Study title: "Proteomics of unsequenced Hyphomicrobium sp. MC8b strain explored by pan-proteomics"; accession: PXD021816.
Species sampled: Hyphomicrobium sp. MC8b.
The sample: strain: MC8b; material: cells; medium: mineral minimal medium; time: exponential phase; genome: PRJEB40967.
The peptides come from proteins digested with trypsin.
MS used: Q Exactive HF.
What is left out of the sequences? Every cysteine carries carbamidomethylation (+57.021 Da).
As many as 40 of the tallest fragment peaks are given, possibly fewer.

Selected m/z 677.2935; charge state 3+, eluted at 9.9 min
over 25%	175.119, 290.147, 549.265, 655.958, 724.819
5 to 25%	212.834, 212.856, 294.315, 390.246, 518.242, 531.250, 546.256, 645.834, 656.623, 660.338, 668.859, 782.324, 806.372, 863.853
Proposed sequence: M(ox)RYDQNDRESSNVEDR, 90%
Error: +1.5 ppm | Matched intensity: 52% | Backbone bonds with an ion: 7 of 15 | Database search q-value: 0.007 | Protein: Metalloprotease (HYPDE_30113, N0B618) | Position in protein: 1-16 | Measured neutral mass: 2028.859 Da
Marked peaks:
y1 +R	175.119
y2 +D	290.147
y7	806.372
y9++ +RE	546.256
y12++ +QND	724.819
y13++ +D	782.324
y14++ +Y	863.853
parent-CH4SO+++	655.958